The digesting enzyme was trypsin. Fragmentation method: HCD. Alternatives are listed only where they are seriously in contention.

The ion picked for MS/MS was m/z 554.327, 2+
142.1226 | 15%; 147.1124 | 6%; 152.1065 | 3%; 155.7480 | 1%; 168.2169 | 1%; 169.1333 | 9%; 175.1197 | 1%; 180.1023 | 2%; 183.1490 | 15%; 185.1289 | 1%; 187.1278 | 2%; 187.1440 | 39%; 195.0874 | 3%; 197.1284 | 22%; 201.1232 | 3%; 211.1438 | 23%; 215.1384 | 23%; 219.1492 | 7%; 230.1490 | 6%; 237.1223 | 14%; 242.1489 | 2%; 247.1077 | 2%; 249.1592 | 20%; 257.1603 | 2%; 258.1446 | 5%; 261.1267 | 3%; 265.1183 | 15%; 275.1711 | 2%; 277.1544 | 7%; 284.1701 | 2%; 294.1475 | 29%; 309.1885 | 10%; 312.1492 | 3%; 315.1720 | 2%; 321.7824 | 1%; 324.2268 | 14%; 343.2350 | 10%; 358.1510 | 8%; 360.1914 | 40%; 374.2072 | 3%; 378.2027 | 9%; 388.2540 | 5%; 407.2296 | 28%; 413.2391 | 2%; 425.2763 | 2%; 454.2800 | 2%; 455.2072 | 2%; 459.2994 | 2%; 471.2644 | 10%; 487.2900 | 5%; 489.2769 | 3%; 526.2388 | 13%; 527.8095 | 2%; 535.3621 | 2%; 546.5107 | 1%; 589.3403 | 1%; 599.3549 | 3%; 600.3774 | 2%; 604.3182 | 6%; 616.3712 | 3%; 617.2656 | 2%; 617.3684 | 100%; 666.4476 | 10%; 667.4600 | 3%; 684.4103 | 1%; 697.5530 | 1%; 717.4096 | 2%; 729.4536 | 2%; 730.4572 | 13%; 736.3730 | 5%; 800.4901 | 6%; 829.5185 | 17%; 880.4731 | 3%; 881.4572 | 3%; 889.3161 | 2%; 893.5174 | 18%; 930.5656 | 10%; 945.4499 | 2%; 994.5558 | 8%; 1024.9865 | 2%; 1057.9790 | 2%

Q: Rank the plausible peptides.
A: ITYLPIIM[Oxidation]K
Assignment confidence: confident

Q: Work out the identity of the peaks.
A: 147.1124 is y(1); 183.1490 is internal-LP-CO; 187.1440 is a(2); 197.1284 is b(2)-H2O; 211.1438 is internal-LP; 215.1384 is b(2); 230.1490 is y(2)-CH4SO; 237.1223 is internal-TY-CO; 247.1077 is internal-TY-H2O; 249.1592 is internal-YL-CO; 261.1267 is internal-IM[Oxidation]; 265.1183 is internal-TY; 277.1544 is internal-YL; 294.1475 is y(2); 309.1885 is y(5)(2+); 324.2268 is internal-LPI; 343.2350 is y(3)-CH4SO; 360.1914 is b(3)-H2O; 374.2072 is internal-YLP; 378.2027 is b(3); 407.2296 is y(3); 471.2644 is internal-PIIM[Oxidation]; 487.2900 is internal-YLPI; 489.2769 is y(8)-NH3(2+); 617.3684 is y(5); 730.4572 is y(6); 829.5185 is y(7)-CH4SO; 893.5174 is y(7); 930.5656 is y(8)-CH4SO; 994.5558 is y(8)
Probable co-eluting peptide: GHYPAPLQALEVIQK (3+, m/z 555.31): 195.0874 is b(2); 275.1711 is y(2); 358.1510 is b(3); 388.2540 is y(3); 526.2388 is b(5); 729.4536 is y(6); 736.3730 is b(7); 800.4901 is y(7)